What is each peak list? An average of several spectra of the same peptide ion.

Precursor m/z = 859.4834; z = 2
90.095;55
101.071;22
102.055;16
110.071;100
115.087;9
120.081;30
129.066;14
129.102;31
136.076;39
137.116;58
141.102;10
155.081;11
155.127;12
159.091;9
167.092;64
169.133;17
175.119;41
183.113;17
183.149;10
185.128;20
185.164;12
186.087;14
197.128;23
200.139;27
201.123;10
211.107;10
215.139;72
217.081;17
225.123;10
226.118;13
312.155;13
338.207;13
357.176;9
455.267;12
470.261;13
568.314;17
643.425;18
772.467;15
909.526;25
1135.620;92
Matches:
- EILNLPEHELNKLR - 0.90
Modifications: none; Monoisotopic mass: 1716.9523 Da; Protein: Oligopeptide transport ATP-binding protein OppD (oppD, P76027); Stretches of unproven order: E1-N4, P6-E7, L10-L13
Ion assignments: 175.119 [y1] | 643.425 [y5] | 772.467 [y6] | 909.526 [y7] | 455.267 [y7^2] | 1135.620 [y9] | 568.314 [y9^2] | 470.261 [b4] | 225.123 [b2-18] | 338.207 [b3-18] | 102.055 [a1] | 215.139 [a2] | 357.176 [int(ELN)] | 110.071 [immonium H]

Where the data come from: Source species: Escherichia coli. For these spectra the fragmentation method was HCD.